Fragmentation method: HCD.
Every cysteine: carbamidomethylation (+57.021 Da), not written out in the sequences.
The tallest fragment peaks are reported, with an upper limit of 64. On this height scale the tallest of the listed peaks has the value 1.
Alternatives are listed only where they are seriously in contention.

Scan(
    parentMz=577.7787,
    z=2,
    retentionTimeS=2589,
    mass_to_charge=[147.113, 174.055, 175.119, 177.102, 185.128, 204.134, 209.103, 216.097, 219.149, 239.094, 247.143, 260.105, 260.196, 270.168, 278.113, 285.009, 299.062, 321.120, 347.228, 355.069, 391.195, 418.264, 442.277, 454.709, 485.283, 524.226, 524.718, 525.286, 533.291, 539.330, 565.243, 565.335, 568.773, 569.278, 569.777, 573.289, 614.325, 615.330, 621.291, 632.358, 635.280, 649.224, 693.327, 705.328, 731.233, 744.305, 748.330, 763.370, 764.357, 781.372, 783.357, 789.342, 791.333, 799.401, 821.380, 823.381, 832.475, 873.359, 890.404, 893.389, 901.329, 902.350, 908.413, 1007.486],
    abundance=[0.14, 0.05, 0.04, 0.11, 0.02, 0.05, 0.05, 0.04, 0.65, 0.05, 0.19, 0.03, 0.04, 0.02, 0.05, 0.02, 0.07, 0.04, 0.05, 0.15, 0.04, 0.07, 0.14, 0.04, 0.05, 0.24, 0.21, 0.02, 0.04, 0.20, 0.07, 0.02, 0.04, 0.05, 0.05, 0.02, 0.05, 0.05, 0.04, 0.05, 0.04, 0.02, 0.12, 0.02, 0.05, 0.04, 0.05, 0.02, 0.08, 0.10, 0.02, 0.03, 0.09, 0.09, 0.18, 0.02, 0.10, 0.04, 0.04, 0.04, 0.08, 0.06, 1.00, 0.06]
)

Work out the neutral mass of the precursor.
1153.543 Da, from (m/z − 1.00728) × 2.

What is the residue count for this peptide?
It has 11 residues.

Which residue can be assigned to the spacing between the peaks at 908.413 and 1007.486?
Measured gap 99.073 versus residue mass 99.068: a match to valine (V).

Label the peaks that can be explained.
147.113 y1, 260.196 y2, 347.228 y3, 418.264 y4, 533.291 y5, 693.327 y6, 764.357 y7, 821.380 y8, 908.413 y9, 454.709 y9++, 1007.486 y10, 247.143 b2, 391.195 b4, 890.404 y9-H2O, 219.149 a2, 568.773 parent-H2O++, 216.097 int. SGA, 569.278 parent-H2O++ iso1, 569.777 parent-H2O++ iso2

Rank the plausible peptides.
FVSGACDASIK (99%)